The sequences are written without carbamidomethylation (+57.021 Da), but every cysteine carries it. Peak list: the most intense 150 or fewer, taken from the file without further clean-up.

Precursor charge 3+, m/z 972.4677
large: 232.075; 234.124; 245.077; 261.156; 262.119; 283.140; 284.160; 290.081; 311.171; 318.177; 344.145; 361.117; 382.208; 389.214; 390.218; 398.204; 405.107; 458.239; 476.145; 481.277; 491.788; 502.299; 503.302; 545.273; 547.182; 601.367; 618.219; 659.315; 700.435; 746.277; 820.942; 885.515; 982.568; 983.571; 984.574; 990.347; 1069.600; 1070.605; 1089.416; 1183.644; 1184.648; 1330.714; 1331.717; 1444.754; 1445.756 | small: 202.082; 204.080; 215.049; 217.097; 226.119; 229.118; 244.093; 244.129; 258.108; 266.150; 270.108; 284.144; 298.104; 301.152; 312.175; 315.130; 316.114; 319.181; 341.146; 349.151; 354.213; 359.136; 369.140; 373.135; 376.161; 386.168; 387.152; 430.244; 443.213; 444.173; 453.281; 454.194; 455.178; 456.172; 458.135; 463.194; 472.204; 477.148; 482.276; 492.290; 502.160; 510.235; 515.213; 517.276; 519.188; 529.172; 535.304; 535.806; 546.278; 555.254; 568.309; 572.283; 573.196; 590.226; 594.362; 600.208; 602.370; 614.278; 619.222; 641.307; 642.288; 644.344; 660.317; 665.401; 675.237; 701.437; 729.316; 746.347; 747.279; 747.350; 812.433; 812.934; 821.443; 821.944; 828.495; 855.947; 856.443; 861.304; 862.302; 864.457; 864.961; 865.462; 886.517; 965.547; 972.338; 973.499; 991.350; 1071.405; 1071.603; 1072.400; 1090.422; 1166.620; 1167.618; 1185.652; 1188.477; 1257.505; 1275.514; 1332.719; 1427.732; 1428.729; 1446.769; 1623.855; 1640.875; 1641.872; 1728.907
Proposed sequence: ACEDAAQDEVVSPVNFNSPGQVVIAGNK
How sure: high
Modified residues: only the fixed ones
Chemical formula: C123H195N35O45S
Calculated monoisotopic mass: 2914.3767 Da
Precursor error: +1.6 ppm
Share of listed intensity explained: 88%
Backbone bonds with an ion: 24 of 27
Protein match: Malonyl CoA-acyl carrier protein transacylase (fabD, B6EIZ9)
Observed mass: 2914.381 Da
Assignments:
- 261.156: y2 +NK
- 318.177: y3 +G
- 389.214: y4 +A
- 502.299: y5 +I
- 601.367: y6 +V
- 700.435: y7 +V
- 828.495: y8 +Q
- 885.515: y9 +G
- 982.568: y10 +P
- 491.788: y10++
- 1069.600: y11 +S
- 535.304: y11++
- 1183.644: y12 +N
- 1330.714: y13 +F
- 1444.754: y14 +N
- 1640.875: y16 +PV
- 820.942: y16++
- 864.457: y17++ +S
- 232.075: b2 +AC
- 361.117: b3 +E
- 476.145: b4 +D
- 547.182: b5 +A
- 618.219: b6 +A
- 746.277: b7 +Q
- 861.304: b8 +D
- 990.347: b9 +E
- 1089.416: b10 +V
- 1188.477: b11 +V
- 1275.514: b12 +S
- 244.129: y2-NH3
- 301.152: y3-NH3
- 965.547: y10-NH3
- 1166.620: y12-NH3
- 1427.732: y14-NH3
- 1623.855: y16-NH3
- 812.433: y16-NH3++
- 855.947: y17-NH3++
- 458.135: b4-H2O
- 529.172: b5-H2O
- 600.208: b6-H2O
- 1071.405: b10-H2O
- 1257.505: b12-H2O
- 204.080: a2
- 519.188: a5
- 590.226: a6
- 202.082: int NS
- 229.118: int EV
- 234.124: int NF-CO
- 244.093: int QD
- 245.077: int ED
- 258.108: int DAA
- 262.119: int NF
- 266.150: int VSP-H2O
- 283.140: int PGQ
- 284.160: int VSP
- 290.081: int CE
- 298.104: int EDA-H2O
- 311.171: int PVN
- 315.130: int AQD
- 316.114: int EDA
- 344.145: int DEV
- 349.151: int FNS
- 373.135: int QDE
- 376.161: int NFN
- 382.208: int PGQV
- 386.168: int DAAQ
- 387.152: int EDAA
- 398.204: int SPVN
- 405.107: int CED
- 443.213: int DEVV
- 444.173: int AQDE
- 458.239: int PVNF
- 463.194: int NFNS
- 472.204: int QDEV
- 481.277: int PGQVV
- 572.283: int PVNFN
- 594.362: int PGQVVI
- 659.315: int PVNFNS
- 284.144: int PGQ iso1
- 312.175: int PVN iso1
- 319.181: y3 iso1
- 390.218: y4 iso1
- 477.148: b4 iso1
- 482.276: int PGQVV iso1
- 492.290: y10++ iso1
- 503.302: y5 iso1
- 535.806: y11++ iso1
- 602.370: y6 iso1
- 619.222: b6 iso1
- 660.317: int PVNFNS iso1
- 701.437: y7 iso1
- 747.279: b7 iso1
- 812.934: y16-NH3++ iso1
- 821.443: y16++ iso1
- 821.944: y16++ iso2
- 856.443: y17-NH3++ iso1
- 862.302: b8 iso1
- 864.961: y17++ iso1
- 865.462: y17++ iso2
- 886.517: y9 iso1
- 983.571: y10 iso1
- 984.574: y10 iso2
- 991.350: b9 iso1
- 1070.605: y11 iso1
- 1071.603: y11 iso2
- 1072.400: b10-H2O iso1
- 1090.422: b10 iso1
- 1167.618: y12-NH3 iso1
- 1184.648: y12 iso1
- 1185.652: y12 iso2
- 1331.717: y13 iso1
- 1332.719: y13 iso2
- 1428.729: y14-NH3 iso1
- 1445.756: y14 iso1
- 1446.769: y14 iso2
- 1641.872: y16 iso1

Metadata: Material from Aliivibrio salmonicida LFI1238 was analysed. Conditions of this sample: strain: LFI1238; medium: minimal medium with 1% beta-chitin as sole carbon source; time: mid-exponential phase. Digested with trypsin. These are HCD spectra acquired on Q Exactive.